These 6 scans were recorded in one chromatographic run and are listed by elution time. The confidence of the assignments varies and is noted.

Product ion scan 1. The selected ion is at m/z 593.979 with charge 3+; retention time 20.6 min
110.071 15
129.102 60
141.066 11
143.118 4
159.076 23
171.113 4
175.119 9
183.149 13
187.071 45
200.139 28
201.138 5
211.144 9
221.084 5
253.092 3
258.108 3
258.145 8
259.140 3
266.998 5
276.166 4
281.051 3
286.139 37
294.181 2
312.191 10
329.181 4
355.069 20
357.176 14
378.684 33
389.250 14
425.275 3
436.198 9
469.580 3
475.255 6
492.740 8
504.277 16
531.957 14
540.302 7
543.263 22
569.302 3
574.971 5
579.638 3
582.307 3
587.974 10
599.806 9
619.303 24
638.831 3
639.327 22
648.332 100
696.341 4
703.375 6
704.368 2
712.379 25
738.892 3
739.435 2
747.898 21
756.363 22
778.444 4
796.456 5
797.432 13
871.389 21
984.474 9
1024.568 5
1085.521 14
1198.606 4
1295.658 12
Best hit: GEVAKPLTLDHDDLTR, probability 0.99
Explained intensity: 84%
Interpreted peaks: immonium H at 110.071, VA-CO internal at 143.118, a2 at 159.076, VA internal at 171.113, y1 at 175.119, PL-CO internal at 183.149, b2 at 187.071, AK internal at 200.139, PL internal at 211.144, DH internal at 253.092, a3 at 258.145, y2-NH3 at 259.140, y2 at 276.166, b3 at 286.139, PLT-H2O internal at 294.181, PLT internal at 312.191, a4 at 329.181, b4 at 357.176, y6²⁺ at 378.684, y3 at 389.250, PLTL internal at 425.275, y7²⁺ at 436.198, y8²⁺ at 492.740, y4 at 504.277, y14³⁺ at 531.957, PLTLD internal at 540.302, y9²⁺ at 543.263, y15³⁺ at 574.971, precursor-H2O³⁺ at 587.974, y10²⁺ at 599.806, y5 at 619.303, b12²⁺ at 638.831, y11-H2O²⁺ at 639.327, y11²⁺ at 648.332, b13²⁺ at 696.341, y12-H2O²⁺ at 703.375, y12²⁺ at 712.379, y13-H2O²⁺ at 738.892, y13²⁺ at 747.898, y6 at 756.363, b8-H2O at 778.444, b8 at 796.456, y14²⁺ at 797.432, y7 at 871.389, y8 at 984.474, b10 at 1024.568, y9 at 1085.521, y10 at 1198.606, y11 at 1295.658

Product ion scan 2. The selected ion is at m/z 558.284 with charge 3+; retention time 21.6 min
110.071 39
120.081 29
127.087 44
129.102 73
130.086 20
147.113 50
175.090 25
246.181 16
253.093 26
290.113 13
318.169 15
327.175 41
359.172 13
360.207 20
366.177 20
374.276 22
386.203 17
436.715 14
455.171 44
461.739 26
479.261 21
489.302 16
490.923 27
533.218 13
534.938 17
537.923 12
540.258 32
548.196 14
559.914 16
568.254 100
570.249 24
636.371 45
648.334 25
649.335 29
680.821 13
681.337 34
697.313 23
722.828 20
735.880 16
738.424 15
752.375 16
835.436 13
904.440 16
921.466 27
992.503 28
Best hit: AMHDIIASDT[Dehydrated]FDKVK, probability 0.70; alternatively AMHDIIAS[Dehydrated]DTFDKVK, probability 0.10; alternatively AMHDIIASD[Dehydrated]TFDKVK, probability 0.10
The fragments leave the site open.
Interpreted peaks, taking the likeliest candidate: immonium H at 110.071, immonium F at 120.081, y1-H2O at 129.102, y1-NH3 at 130.086, y1 at 147.113, a2 at 175.090, y2 at 246.181, HD internal at 253.093, y6²⁺ at 360.207, HDI internal at 366.177, y3 at 374.276, b4 at 455.171, HDII internal at 479.261, y4 at 489.302, y13³⁺ at 490.923, a5 at 540.258, b5 at 568.254, y5 at 636.371, b6 at 681.337, y13²⁺ at 735.880, b7 at 752.375, y8-NH3 at 904.440, y8 at 921.466, y9 at 992.503

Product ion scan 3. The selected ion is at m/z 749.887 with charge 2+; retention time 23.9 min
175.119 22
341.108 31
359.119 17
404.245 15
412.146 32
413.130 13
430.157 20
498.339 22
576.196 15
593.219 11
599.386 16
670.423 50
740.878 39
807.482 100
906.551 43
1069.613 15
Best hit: ENDAYVHATPLIR, probability 0.99
Explained intensity: 100%
Interpreted peaks: y1 at 175.119, b3-H2O at 341.108, b3 at 359.119, y7²⁺ at 404.245, b4-H2O at 412.146, b4-NH3 at 413.130, b4 at 430.157, y4 at 498.339, b5-NH3 at 576.196, b5 at 593.219, y5 at 599.386, y6 at 670.423, precursor-H2O²⁺ at 740.878, y7 at 807.482, y8 at 906.551, y9 at 1069.613

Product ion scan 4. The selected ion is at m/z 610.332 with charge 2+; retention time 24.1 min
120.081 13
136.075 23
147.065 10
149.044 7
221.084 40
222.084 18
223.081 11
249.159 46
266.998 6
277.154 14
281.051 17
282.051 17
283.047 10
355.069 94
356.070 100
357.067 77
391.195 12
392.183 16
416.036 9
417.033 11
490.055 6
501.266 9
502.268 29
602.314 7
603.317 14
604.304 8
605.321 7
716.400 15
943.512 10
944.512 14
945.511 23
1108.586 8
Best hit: IYN[Deamidated]ILTPEQK, probability 0.85
Explained intensity: 18%
Interpreted peaks: immonium Y at 136.075, a2 at 249.159, b2 at 277.154, b3 at 392.183, y4 at 501.266, y5 at 602.314, y8 at 943.512

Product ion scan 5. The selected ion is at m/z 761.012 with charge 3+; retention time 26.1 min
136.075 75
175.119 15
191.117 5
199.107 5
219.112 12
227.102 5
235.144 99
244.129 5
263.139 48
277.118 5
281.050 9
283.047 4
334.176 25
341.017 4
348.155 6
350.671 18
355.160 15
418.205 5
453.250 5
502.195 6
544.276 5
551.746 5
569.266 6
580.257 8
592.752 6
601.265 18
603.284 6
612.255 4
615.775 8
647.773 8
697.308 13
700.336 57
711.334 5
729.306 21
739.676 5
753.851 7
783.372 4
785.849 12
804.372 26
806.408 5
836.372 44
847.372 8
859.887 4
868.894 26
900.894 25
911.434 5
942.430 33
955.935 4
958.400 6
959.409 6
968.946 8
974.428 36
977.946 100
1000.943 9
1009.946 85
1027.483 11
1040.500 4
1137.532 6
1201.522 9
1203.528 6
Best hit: YVAFETIYAPEQM[Oxidation]PGQQDR with a sodium ion in place of a proton (+21.982 Da) (unlocalised), probability 0.90
Interpreted peaks: immonium Y at 136.075, y1 at 175.119, AF-CO internal at 191.117, AF internal at 219.112, a2 at 235.144, b2 at 263.139, FE internal at 277.118, b3 at 334.176, AFE internal at 348.155, y6²⁺ at 350.671, y3 at 418.205, y10-CH4SO²⁺ at 580.257, y5 at 603.284, y10²⁺ at 612.255, y11-CH4SO²⁺ at 615.775, y11²⁺ at 647.773, y12-CH4SO²⁺ at 697.308, y6 at 700.336, b6 at 711.334, y12²⁺ at 729.306, precursor-CH4SO³⁺ at 739.676, y13-CH4SO²⁺ at 753.851, y7-CH4SO at 783.372, y13²⁺ at 785.849, y14-CH4SO²⁺ at 804.372, b7-H2O at 806.408, y14²⁺ at 836.372, y7 at 847.372, y15-CH4SO²⁺ at 868.894, y15²⁺ at 900.894, y8-CH4SO at 911.434, y16-CH4SO²⁺ at 942.430, y8-NH3 at 958.400, y8-NH3 iso1 at 959.409, y16²⁺ at 974.428, y17-CH4SO²⁺ at 977.946, y17-H2O²⁺ at 1000.943, y17²⁺ at 1009.946, b9-H2O at 1040.500

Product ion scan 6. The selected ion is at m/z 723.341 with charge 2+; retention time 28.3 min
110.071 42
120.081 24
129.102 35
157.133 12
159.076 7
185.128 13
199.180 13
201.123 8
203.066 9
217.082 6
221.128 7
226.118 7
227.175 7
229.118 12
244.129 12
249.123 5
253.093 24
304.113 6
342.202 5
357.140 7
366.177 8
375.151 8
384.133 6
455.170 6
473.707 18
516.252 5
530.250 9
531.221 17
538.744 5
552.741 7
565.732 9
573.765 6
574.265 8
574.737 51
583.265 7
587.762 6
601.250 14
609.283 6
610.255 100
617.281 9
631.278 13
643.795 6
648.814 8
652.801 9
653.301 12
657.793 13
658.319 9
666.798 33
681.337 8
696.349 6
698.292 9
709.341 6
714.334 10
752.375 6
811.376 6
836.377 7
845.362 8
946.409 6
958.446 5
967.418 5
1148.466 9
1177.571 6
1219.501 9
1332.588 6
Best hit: not identified

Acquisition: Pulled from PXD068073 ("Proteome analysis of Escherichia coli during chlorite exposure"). organism=Escherichia coli. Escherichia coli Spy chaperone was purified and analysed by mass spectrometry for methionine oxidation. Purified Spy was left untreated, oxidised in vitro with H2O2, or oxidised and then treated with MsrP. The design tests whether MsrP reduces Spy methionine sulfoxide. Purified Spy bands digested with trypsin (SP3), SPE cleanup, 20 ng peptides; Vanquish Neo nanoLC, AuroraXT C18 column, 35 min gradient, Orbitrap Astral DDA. Protease for the digest: trypsin. Run on Orbitrap Astral.